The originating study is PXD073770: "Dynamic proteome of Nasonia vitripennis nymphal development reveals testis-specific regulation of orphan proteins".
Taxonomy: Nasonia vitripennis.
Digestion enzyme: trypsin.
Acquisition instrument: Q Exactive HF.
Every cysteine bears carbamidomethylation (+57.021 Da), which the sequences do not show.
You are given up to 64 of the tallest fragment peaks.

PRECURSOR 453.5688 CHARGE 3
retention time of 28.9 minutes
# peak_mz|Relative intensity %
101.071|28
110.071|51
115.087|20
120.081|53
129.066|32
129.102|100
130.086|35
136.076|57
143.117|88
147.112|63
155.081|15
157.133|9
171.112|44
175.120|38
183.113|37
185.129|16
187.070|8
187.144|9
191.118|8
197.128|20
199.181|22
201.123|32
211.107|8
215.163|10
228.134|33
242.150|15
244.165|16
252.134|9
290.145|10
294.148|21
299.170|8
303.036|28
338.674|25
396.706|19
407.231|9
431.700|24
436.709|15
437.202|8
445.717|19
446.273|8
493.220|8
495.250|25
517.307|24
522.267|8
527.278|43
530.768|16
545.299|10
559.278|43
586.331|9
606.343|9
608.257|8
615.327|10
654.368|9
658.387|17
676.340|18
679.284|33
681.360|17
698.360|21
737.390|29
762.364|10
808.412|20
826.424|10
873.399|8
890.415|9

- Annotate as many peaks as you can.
  147.112 [y1]; 294.148 [y2]; 407.231 [y3]; 615.327 [y5]; 762.364 [y6]; 890.415 [y7]; 445.717 [y7++]; 495.250 [y8++]; 530.768 [y9++]; 559.278 [y10++]; 129.066 [b2]; 242.150 [b3]; 299.170 [b4]; 129.102 [y1-H2O]; 130.086 [y1-NH3]; 698.360 [y6-CH4SO]; 826.424 [y7-CH4SO]; 873.399 [y7-NH3]; 437.202 [y7-NH3++]; 527.278 [y10-CH4SO++]; 101.071 [a2]; 228.134 [int(GLG)]; 110.071 [immonium H]

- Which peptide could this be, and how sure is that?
  - AGLGAVQM[Oxidation]AHLM[Oxidation]K [confident]

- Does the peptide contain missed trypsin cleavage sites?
  No missed cleavages.

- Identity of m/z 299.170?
  Ion b4 is the peak at m/z 299.170: the first 4 residues (AGLG), charge 1+.

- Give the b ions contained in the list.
  b2, b3 and b4.

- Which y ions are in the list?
  y1, y2, y3, y5, y6, y7, y8, y9 and y10.